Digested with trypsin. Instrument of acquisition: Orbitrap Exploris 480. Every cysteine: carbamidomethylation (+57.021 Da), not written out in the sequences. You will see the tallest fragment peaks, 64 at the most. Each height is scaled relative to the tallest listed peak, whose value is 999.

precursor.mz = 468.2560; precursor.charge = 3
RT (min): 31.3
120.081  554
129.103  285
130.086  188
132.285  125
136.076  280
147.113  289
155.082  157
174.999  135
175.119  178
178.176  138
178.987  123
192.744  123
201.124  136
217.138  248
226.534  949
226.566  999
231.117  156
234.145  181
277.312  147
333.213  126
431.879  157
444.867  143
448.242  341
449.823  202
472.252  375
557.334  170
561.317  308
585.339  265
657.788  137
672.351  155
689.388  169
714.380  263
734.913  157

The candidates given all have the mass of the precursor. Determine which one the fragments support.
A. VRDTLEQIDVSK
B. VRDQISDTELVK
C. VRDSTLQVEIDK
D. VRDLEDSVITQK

(A)
How many b and y ions match? 9 for A, 1 for B, 1 for C and 1 for D.

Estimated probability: 99%
Annotation: 147.113 y1, 234.145 y2, 333.213 y3, 448.242 y4, 561.317 y5, 689.388 y6, 472.252 b4, 585.339 b5, 714.380 b6, 129.103 y1-H2O, 130.086 y1-NH3, 672.351 y6-NH3, 120.081 b2-NH3²⁺